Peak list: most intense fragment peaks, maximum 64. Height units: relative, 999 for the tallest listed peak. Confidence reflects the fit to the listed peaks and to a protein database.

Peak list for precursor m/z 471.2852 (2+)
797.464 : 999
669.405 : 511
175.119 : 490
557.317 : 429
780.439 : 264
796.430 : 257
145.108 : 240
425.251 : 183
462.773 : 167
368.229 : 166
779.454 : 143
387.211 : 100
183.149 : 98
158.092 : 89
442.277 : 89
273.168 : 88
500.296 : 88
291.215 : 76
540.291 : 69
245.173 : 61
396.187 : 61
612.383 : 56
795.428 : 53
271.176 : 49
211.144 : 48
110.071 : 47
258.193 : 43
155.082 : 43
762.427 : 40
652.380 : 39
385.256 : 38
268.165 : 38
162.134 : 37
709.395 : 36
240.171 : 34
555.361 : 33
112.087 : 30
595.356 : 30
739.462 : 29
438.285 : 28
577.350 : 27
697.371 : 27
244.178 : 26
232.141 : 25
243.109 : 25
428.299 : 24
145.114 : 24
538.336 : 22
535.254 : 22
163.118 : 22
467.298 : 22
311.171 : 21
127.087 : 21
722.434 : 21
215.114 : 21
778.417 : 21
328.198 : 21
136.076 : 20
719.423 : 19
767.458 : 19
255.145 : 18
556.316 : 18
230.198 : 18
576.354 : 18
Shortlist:
1. (+144.10)-QGGLGPIR: 99%
Modifications: an iTRAQ 4-plex tag on the N-terminus | Formula: C38[13C]3H72N13[15N]O11 | Precursor error: -1.9 ppm | Protein match: Peroxiredoxin-4 (Prdx4, O08807) | Position in protein: 169-176 | Species: Mus musculus | Residues the ladder does not order: P6-I7
Peak annotations:
112.087 immonium R-NH3
127.087 internal GP-CO
145.108 cleaved tag
155.082 internal GP
158.092 y1-NH3
175.119 y1
183.149 internal PI-CO
211.144 internal PI
245.173 a1
268.165 internal LGP
271.176 y2-NH3
273.168 b1
368.229 y3-NH3
385.256 y3
387.211 b3
425.251 y4-NH3
442.277 y4
462.773 precursor-NH3++
500.296 b4
538.336 y5-NH3
540.291 b5-NH3
555.361 y5
557.317 b5
595.356 y6-NH3
612.383 y6
652.380 y7-NH3
669.405 y7
739.462 a7
767.458 b7

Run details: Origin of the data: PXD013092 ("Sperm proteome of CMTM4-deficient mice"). The sample is from Mus musculus. Sample details: material: sperm; itraq mix: Cmtm4 knockout and wild type. Digestion protease: trypsin. The experiment used Q Exactive as its mass spectrometer.